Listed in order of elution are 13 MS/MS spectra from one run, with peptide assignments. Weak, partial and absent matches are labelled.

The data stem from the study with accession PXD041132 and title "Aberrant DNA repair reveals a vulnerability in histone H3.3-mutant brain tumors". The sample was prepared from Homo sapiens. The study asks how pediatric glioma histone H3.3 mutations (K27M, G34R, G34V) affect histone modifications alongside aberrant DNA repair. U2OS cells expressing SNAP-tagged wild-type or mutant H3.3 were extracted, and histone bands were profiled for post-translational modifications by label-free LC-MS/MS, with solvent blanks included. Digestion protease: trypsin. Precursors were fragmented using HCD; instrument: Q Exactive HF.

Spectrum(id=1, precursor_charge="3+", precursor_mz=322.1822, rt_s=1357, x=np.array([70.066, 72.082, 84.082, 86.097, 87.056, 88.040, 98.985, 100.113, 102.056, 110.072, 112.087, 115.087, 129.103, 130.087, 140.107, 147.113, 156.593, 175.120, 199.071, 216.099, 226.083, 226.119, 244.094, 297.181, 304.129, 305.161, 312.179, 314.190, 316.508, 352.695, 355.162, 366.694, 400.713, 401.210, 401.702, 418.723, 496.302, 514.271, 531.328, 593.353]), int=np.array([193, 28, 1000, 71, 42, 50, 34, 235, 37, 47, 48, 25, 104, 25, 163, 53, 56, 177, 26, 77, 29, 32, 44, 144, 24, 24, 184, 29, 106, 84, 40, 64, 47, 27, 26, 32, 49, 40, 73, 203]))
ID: KNEPK(prop)HR (high)
Error: -0.3 ppm | Cleavages seen: 5 of 6 | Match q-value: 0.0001 | From protein: Small ribosomal subunit protein eS24 (RPS24, P62847) | Location: 84-90
Fragment matches:
- imm(K-NH3), 84.082
- y4, 593.353
- imm(P), 70.066
- y2, 312.179
- y1, 175.120
- y4²⁺, 297.181
- p-NH3³⁺, 316.508
- y5-H2O²⁺, 352.695
- y2²⁺, 156.593
- y3, 496.302
- imm(R-NH3), 112.087
- imm(H), 110.072
- imm(N), 87.056
- b3-NH3, 355.162
- imm(E), 102.056
- b2-NH3, 226.119
- y6²⁺, 418.723

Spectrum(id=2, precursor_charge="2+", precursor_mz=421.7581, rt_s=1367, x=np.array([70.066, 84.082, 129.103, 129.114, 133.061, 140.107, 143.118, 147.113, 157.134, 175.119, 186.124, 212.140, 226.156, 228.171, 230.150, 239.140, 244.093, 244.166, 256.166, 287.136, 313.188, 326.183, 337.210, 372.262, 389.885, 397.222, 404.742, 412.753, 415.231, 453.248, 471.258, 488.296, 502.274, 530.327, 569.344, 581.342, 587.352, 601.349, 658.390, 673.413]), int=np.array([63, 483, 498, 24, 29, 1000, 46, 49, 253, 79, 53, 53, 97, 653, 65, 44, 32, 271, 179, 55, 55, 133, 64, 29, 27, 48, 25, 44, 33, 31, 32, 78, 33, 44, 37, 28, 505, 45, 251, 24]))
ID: K(prop)AGGTKPK (moderate) or (prop)-KAGGTKPK (very low)
Same sequence; the site is what is uncertain.
From protein: Histone H1.2 (H1-2, P16403) | Location: 122-129
Fragment matches (best match):
- a2, 228.171
- y6, 587.352
- y1-H2O, 129.103
- imm(K-NH3), 84.082
- y2, 244.166
- a1, 157.134
- y7, 658.390
- b2, 256.166
- y2-H2O, 226.156
- internal-TK, 230.150
- imm(P), 70.066
- b3, 313.188
- internal-AGGT, 287.136
- internal-TK-H2O, 212.140
- y1, 147.113
- b2-NH3, 239.140
- p-H2O²⁺, 412.753
- y5, 530.327
- y6-H2O, 569.344
- b5, 471.258
- b5-H2O, 453.248
- y3, 372.262
- b6-H2O, 581.342

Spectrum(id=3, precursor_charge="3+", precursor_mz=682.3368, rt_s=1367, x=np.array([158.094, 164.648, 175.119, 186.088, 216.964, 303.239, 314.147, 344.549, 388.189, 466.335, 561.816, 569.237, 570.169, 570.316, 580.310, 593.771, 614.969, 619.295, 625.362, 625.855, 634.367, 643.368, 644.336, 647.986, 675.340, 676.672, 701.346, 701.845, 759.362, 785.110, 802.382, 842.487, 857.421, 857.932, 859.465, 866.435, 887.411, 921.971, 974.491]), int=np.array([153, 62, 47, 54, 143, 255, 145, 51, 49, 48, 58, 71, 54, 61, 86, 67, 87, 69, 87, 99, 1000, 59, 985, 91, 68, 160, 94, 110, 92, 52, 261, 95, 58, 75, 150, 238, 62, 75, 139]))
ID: NAQKSNQN(deam)GKDSKPSSTPR (high) or NAQKSN(deam)QNGKDSKPSSTPR (very low)
Same sequence; the site is what is uncertain.
Error: -2.3 ppm | Cleavages seen: 10 of 18 | From protein: Nucleophosmin (NPM1, P06748) | Location: 203-221
Fragment matches (best match):
- y6, 644.336
- y15²⁺, 802.382
- y16²⁺, 866.435
- p-NH3³⁺, 676.672
- a2, 158.094
- y8, 859.465
- b3, 314.147
- y9, 974.491
- y13²⁺, 701.845
- b13²⁺, 701.346
- y11²⁺, 580.310
- y16-NH3²⁺, 857.932
- b11²⁺, 593.771
- b17²⁺, 887.411
- y16-H2O²⁺, 857.421
- b2, 186.088
- y1, 175.119

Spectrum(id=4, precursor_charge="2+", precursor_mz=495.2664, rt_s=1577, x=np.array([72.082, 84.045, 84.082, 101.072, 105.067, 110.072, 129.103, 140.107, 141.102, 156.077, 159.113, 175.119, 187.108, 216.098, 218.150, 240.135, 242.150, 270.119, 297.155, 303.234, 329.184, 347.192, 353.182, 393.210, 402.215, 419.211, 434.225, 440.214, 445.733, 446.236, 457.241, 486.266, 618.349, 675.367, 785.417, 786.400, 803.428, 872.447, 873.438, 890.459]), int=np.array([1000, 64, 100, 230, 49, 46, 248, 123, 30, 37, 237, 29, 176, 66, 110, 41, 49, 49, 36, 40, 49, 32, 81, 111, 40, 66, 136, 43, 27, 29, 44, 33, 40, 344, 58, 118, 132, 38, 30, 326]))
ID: VSQGK(prop)SEKA (high)
Error: -0.7 ppm | Cleavages seen: 7 of 8 | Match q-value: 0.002 | From protein: Thiosulfate sulfurtransferase (TST, Q16762) | Location: 289-297
Fragment matches:
- imm(V), 72.082
- y6, 675.367
- y8, 890.459
- a2, 159.113
- imm(Q), 101.072
- b2, 187.108
- y4, 434.225
- y7, 803.428
- y7-NH3, 786.400
- y7-H2O²⁺, 393.210
- y2, 218.150
- imm(K-NH3), 84.082
- internal-SQ, 216.098
- imm(E-H2O), 84.045
- y7-H2O, 785.417
- y3-H2O, 329.184
- internal-GK(prop), 242.150
- internal-SQGK(prop), 457.241
- y5, 618.349
- y7²⁺, 402.215
- y8-H2O, 872.447
- b3-H2O, 297.155
- p-H2O²⁺, 486.266
- y3, 347.192
- y8-NH3, 873.438
- y8²⁺ iso1, 446.236
- y8²⁺, 445.733

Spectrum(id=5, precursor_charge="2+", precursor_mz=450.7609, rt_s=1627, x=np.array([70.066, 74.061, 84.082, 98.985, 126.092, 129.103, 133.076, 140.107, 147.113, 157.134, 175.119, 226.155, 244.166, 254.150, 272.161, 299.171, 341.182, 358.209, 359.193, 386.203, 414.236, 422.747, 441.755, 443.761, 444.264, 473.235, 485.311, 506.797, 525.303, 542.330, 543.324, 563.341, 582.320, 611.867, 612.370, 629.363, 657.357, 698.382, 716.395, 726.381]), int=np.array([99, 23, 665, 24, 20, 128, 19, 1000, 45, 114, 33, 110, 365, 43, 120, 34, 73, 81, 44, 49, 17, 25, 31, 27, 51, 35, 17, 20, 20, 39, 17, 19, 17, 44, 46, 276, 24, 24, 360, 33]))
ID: K(prop)SSK(prop)NPK (moderate) or (prop)-KSSK(prop)NPK (very low)
Same sequence; the site is what is uncertain.
From protein: Histone H1.1 (H1-1, Q02539) | Location: 164-170
Fragment matches (best match):
- imm(K-NH3), 84.082
- y2, 244.166
- y6, 716.395
- y5, 629.363
- y1-H2O, 129.103
- b2, 272.161
- a1, 157.134
- y2-H2O, 226.155
- imm(P), 70.066
- y3, 358.209
- b3-H2O, 341.182
- internal-SK(prop)N, 386.203
- y1, 147.113
- b3, 359.193
- b2-H2O, 254.150
- y4, 542.330
- internal-SSK(prop)N, 473.235
- internal-K(prop)N, 299.171
- p-H2O²⁺, 441.755
- b5, 657.357
- y6-H2O, 698.382
- b4-H2O, 525.303

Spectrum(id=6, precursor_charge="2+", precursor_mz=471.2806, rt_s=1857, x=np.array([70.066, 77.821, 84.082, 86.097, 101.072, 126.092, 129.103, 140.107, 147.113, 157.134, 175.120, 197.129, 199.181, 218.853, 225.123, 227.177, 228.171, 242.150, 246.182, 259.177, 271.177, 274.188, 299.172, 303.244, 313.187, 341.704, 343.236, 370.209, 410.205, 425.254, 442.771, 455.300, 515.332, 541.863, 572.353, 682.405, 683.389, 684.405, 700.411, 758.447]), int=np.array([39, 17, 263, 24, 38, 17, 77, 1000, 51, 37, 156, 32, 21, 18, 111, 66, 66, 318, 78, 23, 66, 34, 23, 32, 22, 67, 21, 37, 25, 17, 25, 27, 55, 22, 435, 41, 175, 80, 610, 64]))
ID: GK(prop)QGGK(prop)VR (high)
Error: +1.3 ppm | Cleavages seen: 6 of 7 | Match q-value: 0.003 | From protein: Histone H2A.J (H2AJ, Q9BTM1) | Location: 5-12
Fragment matches:
- y6, 700.411
- y5, 572.353
- b2, 242.150
- y6-NH3, 683.389
- y1, 175.120
- b2-NH3, 225.123
- y4, 515.332
- imm(Q), 101.072
- b3, 370.209
- y2, 274.188
- b4-NH3, 410.205
- y7²⁺, 442.771
- internal-GGK(prop), 299.172
- internal-K(prop)Q, 313.187

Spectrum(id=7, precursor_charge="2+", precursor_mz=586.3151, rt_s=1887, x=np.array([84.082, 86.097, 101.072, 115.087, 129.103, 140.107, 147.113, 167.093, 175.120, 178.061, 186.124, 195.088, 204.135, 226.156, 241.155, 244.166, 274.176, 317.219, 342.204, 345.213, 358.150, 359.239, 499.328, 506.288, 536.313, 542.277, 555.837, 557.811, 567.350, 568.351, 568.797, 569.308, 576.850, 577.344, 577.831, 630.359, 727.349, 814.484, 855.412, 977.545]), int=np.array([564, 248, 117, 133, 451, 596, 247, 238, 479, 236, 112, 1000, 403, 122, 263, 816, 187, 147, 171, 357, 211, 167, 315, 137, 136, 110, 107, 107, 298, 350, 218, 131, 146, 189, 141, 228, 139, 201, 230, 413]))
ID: GHYK(prop)GQQIGK (high)
Error: +0.9 ppm | Cleavages seen: 8 of 9 | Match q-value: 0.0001
Fragment matches:
- b2, 195.088
- imm(K-NH3), 84.082
- y1-H2O, 129.103
- y8, 977.545
- y2, 204.135
- imm(L/I), 86.097
- y1, 147.113
- a2, 167.093
- b7, 855.412
- y6, 630.359
- b3, 358.150
- y7, 814.484
- y3, 317.219
- b6, 727.349
- imm(Q), 101.072
- y2-H2O, 186.124
- b4, 542.277
- y9²⁺, 557.811

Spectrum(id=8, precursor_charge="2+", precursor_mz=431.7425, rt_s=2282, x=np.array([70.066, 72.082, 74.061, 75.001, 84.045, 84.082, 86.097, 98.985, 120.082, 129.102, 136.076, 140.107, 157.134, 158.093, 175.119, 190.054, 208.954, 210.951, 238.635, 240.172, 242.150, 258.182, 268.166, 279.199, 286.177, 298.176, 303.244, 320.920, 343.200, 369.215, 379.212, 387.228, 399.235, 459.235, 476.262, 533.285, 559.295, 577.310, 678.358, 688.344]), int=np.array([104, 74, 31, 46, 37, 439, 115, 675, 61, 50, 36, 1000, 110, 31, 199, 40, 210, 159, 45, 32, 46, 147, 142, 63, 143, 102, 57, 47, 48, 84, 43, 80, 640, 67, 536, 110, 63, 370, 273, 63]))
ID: K(prop)TTPGFR (high)
Error: -0.5 ppm | Cleavages seen: 5 of 6 | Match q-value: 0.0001 | From protein: Nicotinate-nucleotide pyrophosphorylase [carboxylating] (QPRT, Q15274) | Location: 139-145
Fragment matches:
- y4, 476.262
- y5, 577.310
- y6, 678.358
- y1, 175.119
- a2, 258.182
- b2, 286.177
- b2-H2O, 268.166
- a1, 157.134
- imm(P), 70.066
- b3-H2O, 369.215
- b3, 387.228
- y4-NH3, 459.235
- y5-H2O, 559.295
- imm(F), 120.082
- y4²⁺, 238.635
- y3, 379.212
- imm(T), 74.061
- y1-NH3, 158.093

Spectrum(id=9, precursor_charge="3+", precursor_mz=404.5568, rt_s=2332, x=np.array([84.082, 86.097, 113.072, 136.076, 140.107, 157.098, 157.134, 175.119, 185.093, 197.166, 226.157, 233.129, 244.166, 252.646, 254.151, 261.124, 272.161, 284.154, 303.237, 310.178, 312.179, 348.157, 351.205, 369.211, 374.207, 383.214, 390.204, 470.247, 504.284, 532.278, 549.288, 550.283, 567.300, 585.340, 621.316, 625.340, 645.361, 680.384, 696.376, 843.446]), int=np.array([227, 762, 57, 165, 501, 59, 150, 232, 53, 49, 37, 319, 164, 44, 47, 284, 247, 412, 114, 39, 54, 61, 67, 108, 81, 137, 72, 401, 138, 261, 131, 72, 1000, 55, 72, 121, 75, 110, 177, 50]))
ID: K(prop)SPYLPSAHR (low) or (prop)-KSPYLPSAHR (very low)
Same sequence; the site is what is uncertain.
Fragment matches (best match):
- y5, 567.300
- imm(L/I), 86.097
- y5²⁺, 284.154
- y4, 470.247
- internal-PY-CO, 233.129
- internal-PY, 261.124
- b4, 532.278
- b2, 272.161
- y1, 175.119
- imm(Y), 136.076
- a2, 244.166
- a1, 157.134
- a4, 504.284
- y3, 383.214
- y5-H2O, 549.288
- y6, 680.384
- b3, 369.211
- internal-PYL, 374.207
- b5, 645.361
- b3-H2O, 351.205
- internal-SPY, 348.157
- internal-SP-CO, 157.098
- y2, 312.179
- internal-SP, 185.093
- y7, 843.446
- b2-H2O, 254.151

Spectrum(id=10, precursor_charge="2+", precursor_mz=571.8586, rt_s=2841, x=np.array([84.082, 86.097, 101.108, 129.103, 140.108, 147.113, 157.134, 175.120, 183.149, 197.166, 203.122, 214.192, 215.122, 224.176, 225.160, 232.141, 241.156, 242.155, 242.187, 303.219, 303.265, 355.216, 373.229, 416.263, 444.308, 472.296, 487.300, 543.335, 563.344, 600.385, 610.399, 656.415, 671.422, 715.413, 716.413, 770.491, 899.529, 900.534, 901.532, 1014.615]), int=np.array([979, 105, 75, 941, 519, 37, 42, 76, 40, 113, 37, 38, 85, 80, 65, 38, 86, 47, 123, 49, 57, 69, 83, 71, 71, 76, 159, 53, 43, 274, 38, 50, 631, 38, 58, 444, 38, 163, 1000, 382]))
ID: KLMVALAK(prop)GR (high)
Error: +1.8 ppm | Cleavages seen: 9 of 9 | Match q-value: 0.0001
Fragment matches:
- y8, 901.532
- imm(K-NH3), 84.082
- y6, 671.422
- y7, 770.491
- y9, 1014.615
- y5, 600.385
- y4, 487.300
- b2, 242.187
- imm(L/I), 86.097
- b3, 373.229
- b2-H2O, 224.176
- y1, 175.120
- b4, 472.296
- a1, 101.108
- y3, 416.263
- b3-H2O, 355.216
- b2-NH3, 225.160
- b5, 543.335
- b6, 656.415
- p-NH3²⁺, 563.344
- a2, 214.192
- y2, 232.141

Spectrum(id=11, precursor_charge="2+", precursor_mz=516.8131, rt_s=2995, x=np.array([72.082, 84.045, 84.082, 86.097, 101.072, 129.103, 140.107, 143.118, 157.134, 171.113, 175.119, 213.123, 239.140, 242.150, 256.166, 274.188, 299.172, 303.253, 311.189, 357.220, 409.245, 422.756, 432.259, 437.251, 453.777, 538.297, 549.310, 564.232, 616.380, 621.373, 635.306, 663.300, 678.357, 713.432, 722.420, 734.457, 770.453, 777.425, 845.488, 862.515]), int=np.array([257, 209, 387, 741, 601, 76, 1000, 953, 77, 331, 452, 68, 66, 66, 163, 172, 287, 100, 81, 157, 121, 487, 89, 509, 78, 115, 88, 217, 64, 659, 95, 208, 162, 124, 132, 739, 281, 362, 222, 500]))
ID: GLQIK(prop)YVR (high)
Error: -1.1 ppm | Cleavages seen: 6 of 7 | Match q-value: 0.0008 | From protein: Selenoprotein F (SELENOF, O60613) | Location: 118-125
Fragment matches:
- a2, 143.118
- imm(L/I), 86.097
- y5, 734.457
- y4, 621.373
- imm(Q), 101.072
- y3, 437.251
- y6, 862.515
- y1, 175.119
- b2, 171.113
- b3, 299.172
- imm(V), 72.082
- y6-NH3, 845.488
- imm(Q-NH3), 84.045
- y2, 274.188
- y4²⁺, 311.189
- internal-LQ, 242.150

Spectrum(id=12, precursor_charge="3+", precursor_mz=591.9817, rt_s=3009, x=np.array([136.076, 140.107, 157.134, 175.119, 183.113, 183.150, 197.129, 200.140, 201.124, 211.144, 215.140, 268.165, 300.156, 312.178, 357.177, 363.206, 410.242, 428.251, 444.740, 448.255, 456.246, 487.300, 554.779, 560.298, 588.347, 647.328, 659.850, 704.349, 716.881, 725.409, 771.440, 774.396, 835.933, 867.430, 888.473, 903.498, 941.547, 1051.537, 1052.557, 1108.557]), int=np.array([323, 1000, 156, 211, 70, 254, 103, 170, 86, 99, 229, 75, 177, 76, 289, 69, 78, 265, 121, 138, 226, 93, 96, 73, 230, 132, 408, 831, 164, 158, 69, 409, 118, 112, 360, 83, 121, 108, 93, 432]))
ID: K(prop)DGVPIGYK(prop)GSTFHR (high)
Error: +1.3 ppm | Cleavages seen: 11 of 14 | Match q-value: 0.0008 | From protein: Peptidyl-prolyl cis-trans isomerase H (PPIH, O43447) | Location: 53-67
Fragment matches:
- y6, 704.349
- y9, 1108.557
- y11²⁺, 659.850
- y7, 888.473
- imm(Y), 136.076
- b3, 357.177
- a4, 428.251
- internal-PI-CO, 183.150
- b4, 456.246
- y1, 175.119
- b2, 300.156
- a1, 157.134
- y5, 647.328
- y7²⁺, 444.740
- y8, 1051.537
- internal-VP, 197.129
- internal-PI, 211.144
- y9²⁺, 554.779
- y2, 312.178
- internal-PIG, 268.165
- y4, 560.298

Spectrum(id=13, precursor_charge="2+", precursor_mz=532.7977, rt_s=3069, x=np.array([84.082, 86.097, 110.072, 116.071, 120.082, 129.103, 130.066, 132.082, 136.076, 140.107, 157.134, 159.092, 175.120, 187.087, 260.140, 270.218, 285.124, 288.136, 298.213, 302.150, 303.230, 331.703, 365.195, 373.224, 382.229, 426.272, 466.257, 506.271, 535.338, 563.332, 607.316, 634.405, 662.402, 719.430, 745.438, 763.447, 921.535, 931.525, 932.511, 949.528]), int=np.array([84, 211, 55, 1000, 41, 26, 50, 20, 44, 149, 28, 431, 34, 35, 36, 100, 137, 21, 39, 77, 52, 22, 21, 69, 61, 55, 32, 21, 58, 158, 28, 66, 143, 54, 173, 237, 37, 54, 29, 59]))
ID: K(prop)IQHVTWP (low) or (prop)-KIQHVTWP (very low)
Same sequence; the site is what is uncertain.
From protein: Ashwin (C2orf49, Q9BVC5) | Location: 225-232
Fragment matches (best match):
- y1, 116.071
- imm(W), 159.092
- b6, 763.447
- imm(L/I), 86.097
- b6-H2O, 745.438
- b4, 563.332
- b5, 662.402
- a2, 270.218
- y2, 302.150
- b6-H2O²⁺, 373.224
- a5, 634.405
- b6²⁺, 382.229
- b7, 949.528
- a4, 535.338
- imm(H), 110.072
- b3, 426.272
- b7-H2O, 931.525
- b2, 298.213
- a7, 921.535
- internal-TW-CO, 260.140
- b7-NH3, 932.511
- a1, 157.134
- b5²⁺, 331.703
- internal-QHV, 365.195
- internal-TW, 288.136